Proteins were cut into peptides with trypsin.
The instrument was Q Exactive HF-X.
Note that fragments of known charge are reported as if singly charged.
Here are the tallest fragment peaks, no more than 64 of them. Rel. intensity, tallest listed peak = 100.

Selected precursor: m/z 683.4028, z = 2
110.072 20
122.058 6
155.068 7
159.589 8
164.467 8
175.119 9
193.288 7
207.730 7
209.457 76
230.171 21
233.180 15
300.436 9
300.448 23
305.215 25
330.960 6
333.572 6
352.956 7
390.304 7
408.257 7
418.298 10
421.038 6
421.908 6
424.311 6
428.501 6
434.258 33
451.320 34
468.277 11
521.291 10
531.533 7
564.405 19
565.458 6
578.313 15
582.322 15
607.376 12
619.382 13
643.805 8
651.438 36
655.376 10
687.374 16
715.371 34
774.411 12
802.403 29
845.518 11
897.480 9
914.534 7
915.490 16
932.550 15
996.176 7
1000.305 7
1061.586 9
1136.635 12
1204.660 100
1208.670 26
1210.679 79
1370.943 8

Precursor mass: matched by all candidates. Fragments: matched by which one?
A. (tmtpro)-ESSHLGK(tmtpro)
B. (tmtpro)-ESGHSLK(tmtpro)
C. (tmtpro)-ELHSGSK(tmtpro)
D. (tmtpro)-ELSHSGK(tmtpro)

B, that is, (tmtpro)-ESGHSLK(tmtpro). Matched b and y fragment ions: 6 for A, 11 for B, 4 for C and 4 for D.

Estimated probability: 0.99
Identified fragments: 110.072 imm H; 305.215 intact tag; 434.258 b1+; 451.320 y1+; 521.291 b2+; 564.405 y2+; 578.313 b3+; 651.438 y3+; 687.374 a4+; 715.371 b4+; 774.411 a5+; 802.403 b5+; 845.518 y5+; 897.480 b6-H2O+; 914.534 y6-H2O+; 915.490 b6+; 932.550 y6+